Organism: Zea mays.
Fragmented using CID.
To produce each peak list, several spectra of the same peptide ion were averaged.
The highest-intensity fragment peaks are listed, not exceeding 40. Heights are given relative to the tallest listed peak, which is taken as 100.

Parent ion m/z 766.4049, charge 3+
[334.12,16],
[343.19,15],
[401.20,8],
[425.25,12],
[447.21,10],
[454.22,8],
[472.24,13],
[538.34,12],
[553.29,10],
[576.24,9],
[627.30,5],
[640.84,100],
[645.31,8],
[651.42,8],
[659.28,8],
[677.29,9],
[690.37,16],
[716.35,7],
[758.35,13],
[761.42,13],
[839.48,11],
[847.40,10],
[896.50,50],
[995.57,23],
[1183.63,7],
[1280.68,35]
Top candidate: AMMLETVAAVPGMVGGMLLHLR
Confidence in the match: secure
Elemental formula: C100H173N27O26S4 | Share of listed intensity explained: 88%
Fragment assignments: {"b(3)": 334.12, "int TVAA": 343.19, "int ETVA": 401.20, "y(3)": 425.25, "b(4)": 447.21, "y(4)": 538.34, "b(5)": 576.24, "y(12)(2+)": 640.84, "y(5)": 651.42, "b(6)-H2O": 659.28, "b(6)": 677.29, "y(13)(2+)": 690.37, "b(7)-H2O": 758.35, "y(15)(2+)": 761.42, "y(7)": 839.48, "b(8)": 847.40, "y(8)": 896.50, "y(9)": 995.57, "y(11)": 1183.63, "y(12)": 1280.68}